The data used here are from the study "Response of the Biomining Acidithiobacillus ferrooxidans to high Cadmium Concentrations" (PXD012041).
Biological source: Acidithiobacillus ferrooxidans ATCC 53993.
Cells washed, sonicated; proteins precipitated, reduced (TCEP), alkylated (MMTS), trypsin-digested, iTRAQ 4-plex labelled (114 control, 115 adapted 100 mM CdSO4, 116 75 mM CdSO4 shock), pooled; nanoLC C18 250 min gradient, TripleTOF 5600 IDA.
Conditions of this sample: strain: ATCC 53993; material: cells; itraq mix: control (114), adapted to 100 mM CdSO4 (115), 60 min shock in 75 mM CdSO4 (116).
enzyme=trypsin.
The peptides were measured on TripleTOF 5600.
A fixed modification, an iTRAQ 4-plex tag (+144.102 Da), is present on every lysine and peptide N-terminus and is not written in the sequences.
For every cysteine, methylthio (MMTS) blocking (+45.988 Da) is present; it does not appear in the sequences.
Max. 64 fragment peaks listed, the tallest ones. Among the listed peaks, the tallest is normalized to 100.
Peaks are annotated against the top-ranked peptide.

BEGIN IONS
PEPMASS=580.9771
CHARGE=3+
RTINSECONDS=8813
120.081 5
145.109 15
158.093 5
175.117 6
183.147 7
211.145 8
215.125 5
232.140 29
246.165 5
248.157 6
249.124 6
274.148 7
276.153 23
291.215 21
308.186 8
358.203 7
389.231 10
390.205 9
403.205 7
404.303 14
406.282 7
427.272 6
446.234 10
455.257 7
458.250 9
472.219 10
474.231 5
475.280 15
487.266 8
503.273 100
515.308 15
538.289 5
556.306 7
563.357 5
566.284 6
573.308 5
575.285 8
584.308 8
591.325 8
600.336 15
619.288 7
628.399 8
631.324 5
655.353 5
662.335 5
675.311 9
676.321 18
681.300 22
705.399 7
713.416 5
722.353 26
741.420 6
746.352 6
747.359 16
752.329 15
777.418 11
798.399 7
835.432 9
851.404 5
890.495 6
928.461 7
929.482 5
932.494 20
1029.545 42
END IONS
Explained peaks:
- whole tag, 145.109
- y1-NH3, 158.093
- y1, 175.117
- b1, 232.140
- b3, 403.205
- precursor-NH3+++, 575.285
- b5, 681.300
- b6, 752.329
- y7, 777.418
- b7, 851.404
- y8, 890.495
Candidates: {"SGNYDAVLCLGAVIR": "leaning", "SGNYDAVICLGAVIR": "doubtful"}
Mass alone cannot separate the I and L versions.